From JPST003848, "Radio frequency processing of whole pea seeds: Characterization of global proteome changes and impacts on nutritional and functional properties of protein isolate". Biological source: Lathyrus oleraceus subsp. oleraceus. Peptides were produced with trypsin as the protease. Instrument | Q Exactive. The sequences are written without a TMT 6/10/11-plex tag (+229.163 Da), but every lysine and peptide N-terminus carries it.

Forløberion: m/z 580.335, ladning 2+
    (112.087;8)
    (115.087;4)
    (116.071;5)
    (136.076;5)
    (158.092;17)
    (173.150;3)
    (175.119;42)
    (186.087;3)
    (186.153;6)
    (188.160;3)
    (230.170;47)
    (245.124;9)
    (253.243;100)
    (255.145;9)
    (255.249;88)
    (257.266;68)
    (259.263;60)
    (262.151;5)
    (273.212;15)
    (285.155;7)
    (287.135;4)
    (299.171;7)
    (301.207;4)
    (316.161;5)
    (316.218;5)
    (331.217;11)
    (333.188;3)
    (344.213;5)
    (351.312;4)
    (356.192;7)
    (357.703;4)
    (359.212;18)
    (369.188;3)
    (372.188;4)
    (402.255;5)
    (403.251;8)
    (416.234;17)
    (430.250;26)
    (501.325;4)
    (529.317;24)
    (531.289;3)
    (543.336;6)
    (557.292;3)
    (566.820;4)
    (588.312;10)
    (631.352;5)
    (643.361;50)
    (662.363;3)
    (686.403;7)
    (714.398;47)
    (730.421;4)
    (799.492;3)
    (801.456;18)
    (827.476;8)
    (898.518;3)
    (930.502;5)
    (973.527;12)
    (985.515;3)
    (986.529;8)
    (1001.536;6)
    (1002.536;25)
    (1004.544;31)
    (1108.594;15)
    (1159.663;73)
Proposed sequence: EAVNALASR (0.99)
Share of listed intensity explained: 45%
Bond coverage: 8 of 8
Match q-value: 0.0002
Protein: Pectinesterase (KIW84_076417, A0A9D4VWF3)
Position in protein: 192-200
Organism: Pisum sativum
Residues the ladder does not order: none
Fragment assignments: imm R-NH3 112.087; y1-NH3 158.092; y1 175.119; tag ion 230.170; y2-NH3 245.124; y2 262.151; int(AVN) 285.155; int(NAL) 299.171; y3-NH3 316.161; a1 331.217; y3 333.188; int(AVNA) 356.192; b1 359.212; a2 402.255; b2 430.250; a3 501.325; b3 529.317; y6 631.352; b4 643.361; a5 686.403; b5 714.398; y7 730.421; a6 799.492; y8 801.456; b6 827.476; b7 898.518; p 1159.663